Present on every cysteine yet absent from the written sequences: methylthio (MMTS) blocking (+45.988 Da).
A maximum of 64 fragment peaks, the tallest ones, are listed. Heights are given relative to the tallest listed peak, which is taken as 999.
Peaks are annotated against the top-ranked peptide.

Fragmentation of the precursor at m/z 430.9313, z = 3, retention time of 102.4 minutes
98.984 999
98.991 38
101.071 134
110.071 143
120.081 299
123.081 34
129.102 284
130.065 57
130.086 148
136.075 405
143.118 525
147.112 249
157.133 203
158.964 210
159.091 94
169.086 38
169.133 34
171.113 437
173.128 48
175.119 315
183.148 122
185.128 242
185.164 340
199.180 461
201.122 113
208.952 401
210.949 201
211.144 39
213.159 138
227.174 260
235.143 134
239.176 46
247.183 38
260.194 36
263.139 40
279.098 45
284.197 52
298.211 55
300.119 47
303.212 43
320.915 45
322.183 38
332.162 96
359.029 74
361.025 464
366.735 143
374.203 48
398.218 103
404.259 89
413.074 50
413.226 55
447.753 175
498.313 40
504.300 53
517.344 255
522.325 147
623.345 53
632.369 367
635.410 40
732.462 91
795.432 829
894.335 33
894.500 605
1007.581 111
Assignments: 175.119 is y1 | 303.212 is y2 | 404.259 is y3 | 517.344 is y4 | 632.369 is y5 | 795.432 is y6 | 398.218 is y6^2 | 894.500 is y7 | 447.753 is y7^2 | 1007.581 is y8 | 504.300 is y8^2 | 171.113 is b2 | 284.197 is b3 | 143.118 is a2 | 298.211 is int(AII) | 136.075 is Imm-Y
Potential peptides:
- VAIIVYDITKR, probability 0.99
Matched intensity: 38% | Bond coverage: 9 of 10 | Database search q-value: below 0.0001 | Source protein: GTP-binding protein YPT6 (YPT6, Q99260) | Protein's organism: Saccharomyces cerevisiae | Neutral mass: 1289.772 Da | Residues the ladder does not order: V1-A2

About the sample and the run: This sample is of Saccharomyces cerevisiae origin. Proteins were cut into peptides with trypsin. The spectra were recorded on Q Exactive.